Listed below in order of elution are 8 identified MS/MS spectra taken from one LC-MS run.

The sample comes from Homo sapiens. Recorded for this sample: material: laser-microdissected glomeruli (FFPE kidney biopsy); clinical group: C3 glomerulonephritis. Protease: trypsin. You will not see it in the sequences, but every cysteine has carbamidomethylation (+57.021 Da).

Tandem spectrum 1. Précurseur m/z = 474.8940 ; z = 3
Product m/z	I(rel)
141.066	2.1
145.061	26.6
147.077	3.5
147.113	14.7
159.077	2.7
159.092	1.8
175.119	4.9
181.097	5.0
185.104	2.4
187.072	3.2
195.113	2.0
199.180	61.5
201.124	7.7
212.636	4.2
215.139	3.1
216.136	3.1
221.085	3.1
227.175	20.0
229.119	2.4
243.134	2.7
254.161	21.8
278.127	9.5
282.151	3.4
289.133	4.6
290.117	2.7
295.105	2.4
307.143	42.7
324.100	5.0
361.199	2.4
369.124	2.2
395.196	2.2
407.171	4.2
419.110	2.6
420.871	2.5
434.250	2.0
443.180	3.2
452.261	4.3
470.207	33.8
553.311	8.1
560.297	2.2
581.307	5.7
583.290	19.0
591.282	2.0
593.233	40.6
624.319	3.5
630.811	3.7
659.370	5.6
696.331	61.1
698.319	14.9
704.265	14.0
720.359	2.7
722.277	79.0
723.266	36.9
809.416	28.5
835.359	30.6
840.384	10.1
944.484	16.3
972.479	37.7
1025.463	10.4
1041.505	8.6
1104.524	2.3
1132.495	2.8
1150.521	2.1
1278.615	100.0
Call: GSPRPTEDLYCK [0.99]
Ion assignments: 1278.615: y10; 696.331: internal PRPTED; 307.143: y2; 470.207: y3; 145.061: b2; 583.290: y4; 698.319: y5; 147.113: y1; 1025.463: y8; 840.384: b8; 581.307: internal PRPTE; 289.133: y2-H2O; 452.261: internal PRPT; 630.811: y10-H2O²⁺; 443.180: internal PTED; 290.117: y2-NH3; 591.282: y9²⁺

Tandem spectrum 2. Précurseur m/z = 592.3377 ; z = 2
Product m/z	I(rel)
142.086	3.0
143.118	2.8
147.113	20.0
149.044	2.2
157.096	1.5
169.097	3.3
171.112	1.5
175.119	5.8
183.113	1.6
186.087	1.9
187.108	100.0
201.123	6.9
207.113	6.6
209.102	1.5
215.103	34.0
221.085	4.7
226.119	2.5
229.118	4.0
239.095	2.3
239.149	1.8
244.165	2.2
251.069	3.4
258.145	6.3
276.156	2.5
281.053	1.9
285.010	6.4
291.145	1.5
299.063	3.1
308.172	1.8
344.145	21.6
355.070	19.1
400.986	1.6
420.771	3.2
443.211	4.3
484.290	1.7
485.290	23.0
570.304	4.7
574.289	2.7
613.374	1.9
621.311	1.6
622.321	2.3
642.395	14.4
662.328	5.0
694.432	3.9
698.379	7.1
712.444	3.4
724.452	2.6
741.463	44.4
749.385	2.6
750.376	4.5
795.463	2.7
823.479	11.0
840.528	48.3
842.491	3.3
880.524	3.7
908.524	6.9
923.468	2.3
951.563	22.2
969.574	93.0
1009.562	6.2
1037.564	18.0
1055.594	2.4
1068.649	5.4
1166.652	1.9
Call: DVEVVRPLEK [0.99]
Ion assignments: 187.108: a2; 969.574: y8; 840.528: y7; 741.463: y6; 215.103: b2; 485.290: y8²⁺; 951.563: y8-H2O; 344.145: b3; 147.113: y1; 1037.564: b9; 642.395: y5; 698.379: b6; 908.524: b8; 201.123: internal VE-CO; 258.145: y2-H2O; 1009.562: a9; 1068.649: y9; 443.211: b4; 229.118: internal VE; 880.524: a8; 420.771: y7²⁺; 276.156: y2; 484.290: internal EVVR

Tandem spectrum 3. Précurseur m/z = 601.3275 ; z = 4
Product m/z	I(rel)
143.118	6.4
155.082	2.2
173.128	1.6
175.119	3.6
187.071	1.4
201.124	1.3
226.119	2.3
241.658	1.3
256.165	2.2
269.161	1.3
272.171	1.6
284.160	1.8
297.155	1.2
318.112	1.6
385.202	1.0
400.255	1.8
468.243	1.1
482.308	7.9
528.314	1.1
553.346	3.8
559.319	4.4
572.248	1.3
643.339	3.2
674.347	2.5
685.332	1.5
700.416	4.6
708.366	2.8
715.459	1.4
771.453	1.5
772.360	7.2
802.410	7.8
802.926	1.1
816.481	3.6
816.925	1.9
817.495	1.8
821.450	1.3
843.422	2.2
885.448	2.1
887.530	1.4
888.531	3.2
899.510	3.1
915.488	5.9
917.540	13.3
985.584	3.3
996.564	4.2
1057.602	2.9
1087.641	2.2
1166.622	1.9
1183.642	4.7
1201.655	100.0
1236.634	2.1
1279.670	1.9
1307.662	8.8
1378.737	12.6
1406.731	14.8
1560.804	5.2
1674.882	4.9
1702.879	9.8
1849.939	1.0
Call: MRSPQPARPGSAAVPGAAFAPIPR [0.90]
Ion assignments: 1201.655: precursor²⁺; 1406.731: b14; 1378.737: a14; 1702.879: b18; 1307.662: b13; 482.308: y4; 1560.804: b16; 1674.882: a18; 700.416: y6; 996.564: y10; 553.346: y5; 175.119: y1; 899.510: y9; 226.119: internal PGA; 843.422: b18-NH3²⁺; 1236.634: b12; 1279.670: a13; 272.171: y2; 771.453: y7; 241.658: y4²⁺; 297.155: internal QPA; 1849.939: b19
Further peaks fit a co-eluting peptide: EGMLSIM[Oxidation]SYR, 2+, precursor 601.78. Ions: 187.071: b2; 318.112: b3; 572.248: y4; 685.332: y5; 885.448: y7

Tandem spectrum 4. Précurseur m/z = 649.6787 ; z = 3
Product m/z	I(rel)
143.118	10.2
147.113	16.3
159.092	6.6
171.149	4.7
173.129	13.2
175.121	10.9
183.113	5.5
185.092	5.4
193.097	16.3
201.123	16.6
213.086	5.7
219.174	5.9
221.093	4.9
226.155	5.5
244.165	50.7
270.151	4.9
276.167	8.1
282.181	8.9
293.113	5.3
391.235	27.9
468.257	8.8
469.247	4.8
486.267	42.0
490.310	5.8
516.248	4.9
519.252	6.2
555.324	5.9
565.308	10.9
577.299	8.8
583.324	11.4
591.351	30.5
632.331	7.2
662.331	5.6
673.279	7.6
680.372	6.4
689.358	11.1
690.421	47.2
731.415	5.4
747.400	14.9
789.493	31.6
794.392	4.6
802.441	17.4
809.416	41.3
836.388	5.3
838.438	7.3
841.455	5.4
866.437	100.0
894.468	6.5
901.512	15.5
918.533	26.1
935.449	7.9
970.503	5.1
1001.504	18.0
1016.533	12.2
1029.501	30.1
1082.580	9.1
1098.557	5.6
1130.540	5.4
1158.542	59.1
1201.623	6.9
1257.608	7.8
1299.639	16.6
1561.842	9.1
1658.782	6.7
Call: ERVTPPEGYEVVTVFPK [0.99]
Ion assignments: 866.437: b8; 1158.542: b10; 244.165: y2; 690.421: y6; 486.267: b4; 809.416: b7; 789.493: y7; 591.351: y5; 1029.501: b9; 391.235: y3; 918.533: y8; 1001.504: a9; 201.123: internal VT; 147.113: y1; 193.097: internal GY-CO; 901.512: y8-NH3; 173.129: internal VT-CO; 583.324: b5; 565.308: b5-H2O; 468.257: b4-H2O; 1257.608: b11; 673.279: internal PPEGYE; 838.438: a8; 680.372: b6; 555.324: a5; 226.155: y2-H2O; 183.113: internal VT-H2O; 293.113: internal YE; 221.093: internal GY

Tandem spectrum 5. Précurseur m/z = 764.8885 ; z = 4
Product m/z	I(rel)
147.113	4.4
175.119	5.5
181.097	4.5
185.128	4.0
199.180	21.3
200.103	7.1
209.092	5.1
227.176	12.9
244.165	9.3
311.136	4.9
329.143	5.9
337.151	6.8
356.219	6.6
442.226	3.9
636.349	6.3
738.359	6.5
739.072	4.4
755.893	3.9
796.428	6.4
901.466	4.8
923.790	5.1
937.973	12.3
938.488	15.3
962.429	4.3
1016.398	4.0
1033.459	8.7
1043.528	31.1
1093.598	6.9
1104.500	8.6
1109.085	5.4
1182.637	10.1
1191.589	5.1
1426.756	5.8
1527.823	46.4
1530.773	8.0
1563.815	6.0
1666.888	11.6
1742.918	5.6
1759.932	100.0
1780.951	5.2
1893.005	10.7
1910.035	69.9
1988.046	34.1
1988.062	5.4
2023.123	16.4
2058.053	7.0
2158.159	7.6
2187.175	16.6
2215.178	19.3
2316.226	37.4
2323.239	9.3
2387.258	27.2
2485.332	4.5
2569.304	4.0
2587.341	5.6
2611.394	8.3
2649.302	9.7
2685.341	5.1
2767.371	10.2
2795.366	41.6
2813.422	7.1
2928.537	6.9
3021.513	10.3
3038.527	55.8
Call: EPQDTYHYLPFSLPHRRPHFFFPK [0.90]
Ion assignments: 1910.035: y15; 2795.366: b22-H2O; 2023.123: y16; 1893.005: y15-NH3; 2649.302: b21-NH3; 244.165: y2; 2323.239: y18; 1093.598: y17²⁺; 337.151: b3-H2O; 2587.341: y20; 209.092: b2-H2O; 2685.341: y21-NH3; 901.466: y21³⁺; 147.113: y1
Further peaks fit a co-eluting peptide: LLEAQIATGGIIDPVHSHRVPVDVAYQR, 4+, precursor 764.42. Ions: 175.119: y1; 227.176: b2; 356.219: b3; 636.349: y5; 1426.756: y12; 1563.815: y13; 1759.932: y15; 1988.046: y17; 2158.159: y19; 2215.178: y20; 2316.226: y21; 2387.258: y22

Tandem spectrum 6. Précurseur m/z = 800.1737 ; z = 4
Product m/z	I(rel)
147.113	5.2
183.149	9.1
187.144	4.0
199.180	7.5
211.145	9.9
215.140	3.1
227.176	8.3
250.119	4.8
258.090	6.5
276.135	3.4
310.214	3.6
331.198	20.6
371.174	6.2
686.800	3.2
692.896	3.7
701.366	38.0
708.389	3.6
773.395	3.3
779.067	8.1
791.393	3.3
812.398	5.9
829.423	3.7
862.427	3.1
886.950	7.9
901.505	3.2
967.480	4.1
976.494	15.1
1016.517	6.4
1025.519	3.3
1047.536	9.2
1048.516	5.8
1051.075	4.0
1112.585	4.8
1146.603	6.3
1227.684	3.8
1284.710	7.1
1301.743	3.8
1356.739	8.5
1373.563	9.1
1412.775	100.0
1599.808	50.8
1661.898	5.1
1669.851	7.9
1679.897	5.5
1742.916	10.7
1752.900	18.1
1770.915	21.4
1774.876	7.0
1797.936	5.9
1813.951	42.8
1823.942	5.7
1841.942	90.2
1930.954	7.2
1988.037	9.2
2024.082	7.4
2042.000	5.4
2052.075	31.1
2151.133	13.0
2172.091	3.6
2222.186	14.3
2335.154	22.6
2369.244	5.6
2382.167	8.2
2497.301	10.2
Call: VRSVLRPSQFGGQPCTAPLVAFQPCIPSK [0.90]
Ion assignments: 1412.775: b13; 1841.942: b17; 1813.951: a17; 701.366: y6; 2052.075: b19; 1770.915: b16; 331.198: y3; 1752.900: b16-H2O; 976.494: y8; 2222.186: b21; 2151.133: b20; 1742.916: a16; 2497.301: b23; 211.145: internal PL; 1047.536: y9; 183.149: internal PL-CO; 1356.739: y12; 1669.851: b15; 2024.082: a19; 1284.710: b12; 258.090: internal PC; 1146.603: y10; 371.174: internal PCI; 812.398: y7-NH3; 1823.942: b17-H2O; 2369.244: b22; 147.113: y1; 1227.684: b11; 829.423: y7; 310.214: internal PLV; 276.135: internal QF

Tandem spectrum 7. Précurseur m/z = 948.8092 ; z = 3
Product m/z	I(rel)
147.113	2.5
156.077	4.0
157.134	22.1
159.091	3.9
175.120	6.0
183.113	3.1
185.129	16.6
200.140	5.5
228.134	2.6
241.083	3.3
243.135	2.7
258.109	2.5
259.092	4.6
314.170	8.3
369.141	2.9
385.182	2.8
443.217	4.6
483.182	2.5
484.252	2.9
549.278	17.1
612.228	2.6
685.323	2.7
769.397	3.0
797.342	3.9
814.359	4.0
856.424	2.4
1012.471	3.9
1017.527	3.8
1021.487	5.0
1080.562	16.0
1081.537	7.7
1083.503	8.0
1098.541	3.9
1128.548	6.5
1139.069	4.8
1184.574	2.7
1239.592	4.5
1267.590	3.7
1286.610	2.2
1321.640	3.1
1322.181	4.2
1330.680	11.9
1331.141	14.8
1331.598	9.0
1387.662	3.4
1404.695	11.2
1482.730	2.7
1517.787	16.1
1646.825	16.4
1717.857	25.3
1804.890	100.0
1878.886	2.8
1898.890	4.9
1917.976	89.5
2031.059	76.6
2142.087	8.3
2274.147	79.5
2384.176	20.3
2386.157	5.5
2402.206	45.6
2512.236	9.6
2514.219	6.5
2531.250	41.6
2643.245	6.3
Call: ALEEQNELLSAELGGLRAQSADTSWR [0.99]
Ion assignments: 1804.890: y17; 1917.976: y18; 2274.147: y21; 2031.059: y19; 2402.206: y22; 2531.250: y23; 1717.857: y16; 157.134: a2; 2384.176: y22-H2O; 549.278: y4; 185.129: b2; 1646.825: y15; 1517.787: y14; 1080.562: y20²⁺; 1404.695: y13; 314.170: b3; 2142.087: y20-H2O; 2514.219: y23-NH3; 2643.245: y24-NH3; 175.120: y1; 259.092: internal EE; 443.217: b4; 814.359: b7; 159.091: imm W; 797.342: b7-NH3; 1387.662: y13-NH3; 241.083: internal EE-H2O; 1321.640: y24-H2O²⁺; 243.135: internal LE; 685.323: b6; 228.134: internal LGG; 258.109: internal EQ

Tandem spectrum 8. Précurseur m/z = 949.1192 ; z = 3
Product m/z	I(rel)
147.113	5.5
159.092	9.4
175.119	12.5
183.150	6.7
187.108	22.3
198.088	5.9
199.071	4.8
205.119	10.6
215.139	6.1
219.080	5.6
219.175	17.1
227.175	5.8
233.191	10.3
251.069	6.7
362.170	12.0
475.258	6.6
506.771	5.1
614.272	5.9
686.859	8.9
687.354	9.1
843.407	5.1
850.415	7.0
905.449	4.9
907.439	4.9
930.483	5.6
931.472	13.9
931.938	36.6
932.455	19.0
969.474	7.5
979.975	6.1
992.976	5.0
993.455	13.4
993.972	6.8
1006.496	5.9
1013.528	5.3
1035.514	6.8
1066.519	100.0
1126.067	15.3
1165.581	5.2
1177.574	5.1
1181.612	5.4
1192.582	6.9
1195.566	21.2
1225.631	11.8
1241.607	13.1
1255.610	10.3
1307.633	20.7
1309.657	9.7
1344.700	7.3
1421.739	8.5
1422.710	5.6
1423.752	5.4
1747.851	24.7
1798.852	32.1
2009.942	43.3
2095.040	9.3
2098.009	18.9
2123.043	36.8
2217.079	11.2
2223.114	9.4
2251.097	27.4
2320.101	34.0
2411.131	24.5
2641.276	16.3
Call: RRDTAQQGVVNFPYDDFIQCVMSV [0.90]
Ion assignments: 2009.942: b17; 2123.043: b18; 931.938: b16²⁺; 2251.097: b19; 1747.851: b15; 2411.131: b20; 187.108: y2-H2O; 2641.276: b22; 1126.067: b19²⁺; 1225.631: b11; 205.119: y2; 1255.610: b21²⁺; 2223.114: a19; 2095.040: a18; 687.354: b12²⁺ isotope; 686.859: b12²⁺; 506.771: b9²⁺